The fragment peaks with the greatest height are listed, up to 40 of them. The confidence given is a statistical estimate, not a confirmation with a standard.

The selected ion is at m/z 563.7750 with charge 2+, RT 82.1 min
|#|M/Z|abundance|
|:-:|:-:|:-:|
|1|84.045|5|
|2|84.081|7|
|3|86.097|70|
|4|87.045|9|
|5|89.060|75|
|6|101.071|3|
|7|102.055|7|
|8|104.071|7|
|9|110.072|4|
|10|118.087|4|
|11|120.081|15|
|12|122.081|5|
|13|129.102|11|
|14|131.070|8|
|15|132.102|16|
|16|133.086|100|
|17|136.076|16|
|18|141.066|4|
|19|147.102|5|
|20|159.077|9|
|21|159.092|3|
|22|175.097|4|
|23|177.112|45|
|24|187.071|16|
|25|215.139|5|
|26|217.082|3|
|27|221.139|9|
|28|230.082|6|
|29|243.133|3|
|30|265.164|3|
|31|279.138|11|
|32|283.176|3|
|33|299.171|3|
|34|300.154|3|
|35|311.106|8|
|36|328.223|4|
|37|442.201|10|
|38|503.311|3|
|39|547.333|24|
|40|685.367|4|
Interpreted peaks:
y(1) 132.102
y(2) 279.138
y(3) 442.201
b(2) 187.071
b(3) 300.154
y(2)-CH4SO 215.139
a(2) 159.077
int. IGQ 299.171
imm. E-H2O 84.045
imm. L/I 86.097
imm. Q 101.071
imm. E 102.055
imm. Y 136.076
Call: GEIGQSIYM(+15.99)L
Match probability: 0.99
Not ruled out: none
Elemental formula: C49H79N11O17S
Calculated mass: 1125.5376 Da
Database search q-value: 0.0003
Protein: Zinc finger and BTB domain-containing protein 24 (ZBTB24, O43167)
Organism: Homo sapiens
Observed mass: 1125.535 Da

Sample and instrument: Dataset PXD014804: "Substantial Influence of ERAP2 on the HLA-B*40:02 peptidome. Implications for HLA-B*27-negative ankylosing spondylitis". Sample organism: Homo sapiens. The spectra come from peptides that were not subjected to protease digestion. These are HCD spectra acquired on Q Exactive.